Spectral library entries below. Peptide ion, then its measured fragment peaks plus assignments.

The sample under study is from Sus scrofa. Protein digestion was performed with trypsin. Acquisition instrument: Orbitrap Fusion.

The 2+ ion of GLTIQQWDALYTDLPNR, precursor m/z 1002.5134
173.4606: 9.7
173.4947: 100.0
173.5057: 10.1
173.6337: 2.0
386.2178: 4.4 y3
402.7346: 2.4
480.7439: 3.2
480.8323: 3.4
480.9296: 3.4
640.3142: 2.4
715.3746: 3.7 y6
878.4200: 5.0 y7
928.4225: 2.4
948.8910: 2.8
991.5083: 4.0 y8
1062.5729: 4.3 y9
1101.9946: 3.6
1157.5515: 3.0
1177.5881: 6.9 y10
1363.6598: 5.2 y11
1491.7155: 6.1 y12
1875.9701: 3.4
Posterior probability: 0.99

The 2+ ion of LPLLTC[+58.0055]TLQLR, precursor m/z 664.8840
120.0805: 23.8
129.0666: 7.8
129.1020: 10.1
134.6639: 6.0
136.0754: 12.1
139.8387: 5.5
149.8203: 6.9
173.4984: 100.0
173.5069: 36.7
183.1490: 49.3 a2
199.1808: 8.7
204.1344: 7.9
211.1439: 62.7 b2
233.1650: 18.6
324.2292: 42.2 b3
340.1889: 12.2
341.1855: 8.5
534.2963: 13.0
534.8008: 44.8
599.8766: 13.2
608.3439: 57.0 y10²⁺
656.8702: 10.7
728.4101: 28.8
729.4119: 31.2
791.4109: 28.6 y6
857.4630: 11.0
858.4503: 12.9
892.4578: 74.5 y7
1005.5424: 58.3 y8
1007.5353: 12.0
1068.5826: 16.7
1118.6205: 27.9 y9
1340.5723: 10.3
Posterior probability: 0.99

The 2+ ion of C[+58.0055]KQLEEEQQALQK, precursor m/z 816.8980
163.2813: 1.6
173.4592: 9.9
173.4945: 100.0
173.5068: 9.4
221.0829: 2.0
272.1077: 4.5 b2-H2O
275.1722: 2.7 y2
277.4699: 1.7
290.1151: 2.8 b2
300.4324: 1.9
355.0697: 5.8
356.0685: 4.0
418.1757: 3.8 b3
459.2921: 2.1 y4
480.5863: 2.5
480.6675: 3.1
480.7430: 3.2
531.2543: 2.6 b4
660.3055: 2.0 b5
692.6842: 2.9
715.4034: 2.5 y6
808.3912: 3.9 precursor-NH3²⁺
973.4928: 4.7 y8
991.4580: 2.4
1102.5320: 7.2 y9
1215.6206: 8.4 y10
1224.5312: 2.2
1283.3610: 2.3
1326.6749: 3.1 y11-NH3
1343.6747: 4.1 y11
1344.6887: 5.0 y11 13C
1358.6130: 2.8 b11
Posterior probability: 0.99

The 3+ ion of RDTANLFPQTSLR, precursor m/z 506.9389
129.1019: 4.7
130.0859: 1.7
136.0756: 2.6
147.1125: 1.7
169.1330: 5.0
173.4590: 3.4
173.4698: 17.1
173.5055: 2.4
175.1184: 5.1 y1
183.1122: 4.4 internal SL-H2O
187.1437: 2.3
197.1282: 5.2
198.1278: 1.2
201.1230: 1.9 internal SL
211.1077: 1.3
215.1391: 1.8
226.1183: 4.7 internal PQ
234.1232: 9.5
262.1182: 2.2
272.1717: 2.6
288.2025: 3.0 y2
304.1616: 10.1
310.2119: 1.5
319.1395: 1.9
327.1696: 1.7 b6-H2O²⁺
336.1767: 1.2 b6²⁺
342.1951: 3.0 y6-H2O²⁺
342.6879: 3.1 y6-NH3²⁺
351.2006: 22.7 y6²⁺
373.1814: 1.9 b3
375.2364: 1.4 y3
419.1871: 1.7
424.7343: 2.1 y7²⁺
444.2215: 3.1 b4
455.2090: 1.3
459.2545: 1.2 y4-NH3
476.2830: 11.2 y4
490.2120: 1.0
498.7321: 1.6
501.2123: 2.2
514.2545: 1.4
515.2583: 2.8
516.2597: 3.1
531.2828: 1.2
558.2634: 44.5 b5
560.2625: 1.4
564.7869: 1.3
568.2695: 1.1
582.2528: 4.9
586.3259: 1.6 y5-H2O
587.3134: 2.6 y5-NH3
599.8021: 1.7
604.3413: 9.3 y5
617.3324: 2.4
626.3970: 1.5
637.8343: 1.3
643.3516: 23.5 a6
654.3226: 1.4 b6-NH3
656.3458: 1.1
657.3643: 1.3
666.3608: 1.4
671.3478: 59.0 b6
683.3875: 1.9 y6-H2O
684.3719: 3.9 y6-NH3
695.3400: 2.0
701.3939: 100.0 y6
704.3475: 1.2
752.3573: 13.0
773.4031: 1.5
790.4197: 11.1 a7
792.4169: 1.7
814.4218: 3.0
815.4230: 8.8
818.4149: 17.6 b7
848.4604: 4.2 y7
849.4807: 1.3
909.4082: 3.1
914.5001: 1.8
Posterior probability: 0.99

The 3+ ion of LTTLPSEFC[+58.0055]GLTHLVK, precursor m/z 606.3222
147.1127: 5.4 y1
152.1076: 3.3
173.4675: 6.5
175.1186: 5.5
183.1486: 6.8
185.0920: 5.2
187.1436: 25.6 a2
197.1280: 7.6 b2-H2O
201.1223: 3.8
211.1435: 3.1
215.1385: 11.8 b2
229.1167: 4.5
246.1809: 4.6 y2
254.1496: 4.1
280.1647: 9.4
291.0631: 3.7
294.6572: 7.3
296.1230: 5.1 internal PSE-H2O
298.1764: 18.1 b3-H2O
303.1774: 5.7
314.1346: 4.5 internal PSE
360.1989: 57.9
365.2561: 3.2
399.7269: 10.4
411.2584: 3.0 b4-H2O
457.2156: 2.9
460.2843: 5.8
461.2127: 2.9
463.9021: 5.7
470.2305: 6.1
475.2258: 100.0
491.2536: 4.4
492.2498: 4.5
496.3214: 3.8 y4
496.7426: 3.6
505.7492: 16.6
526.7718: 3.6
538.2849: 4.6 y9²⁺
539.7827: 3.8
548.2961: 10.1
553.2897: 4.5
557.2891: 3.3
559.3523: 4.9
562.2911: 3.4
567.2806: 2.9
572.2607: 3.8
588.3098: 67.8
597.3734: 6.7 y5
602.8073: 3.5 y10²⁺
611.3019: 3.8
621.7936: 3.7
646.3210: 5.7 y11²⁺
651.8331: 4.2
670.3268: 3.6
682.3389: 2.8
686.3504: 5.7
694.8475: 93.3 y12²⁺
701.3936: 18.2
715.3730: 3.3
722.4215: 10.8
734.3766: 9.5
734.8889: 4.1
751.3933: 11.6 y13²⁺
752.4066: 3.2
764.3923: 3.8
767.4777: 10.8 y7
783.9137: 9.2
784.4081: 11.1
793.3928: 3.0 y14-NH3²⁺
798.4413: 7.6
801.9117: 5.6 y14²⁺
842.4031: 10.8
852.4414: 8.4 y15²⁺
857.4154: 2.9
863.5082: 3.5
869.4875: 3.2
885.4611: 3.1
893.4045: 5.9
910.4655: 3.6
911.4267: 4.6
913.4395: 34.2
928.4908: 16.0 y8
981.5054: 9.8
994.5258: 2.9
1030.4464: 3.9
1066.5610: 3.0
1067.5497: 2.8
1075.5583: 12.8 y9
1095.5775: 3.9
1105.5665: 5.3
1123.5767: 48.7
1143.5087: 6.2
1204.5878: 4.6
1205.5985: 5.2
1236.6722: 3.0
1242.5743: 3.6
1243.5743: 3.7
1291.6315: 9.1 y11
1388.3214: 3.6
1388.6829: 17.9 y12
Posterior probability: 0.99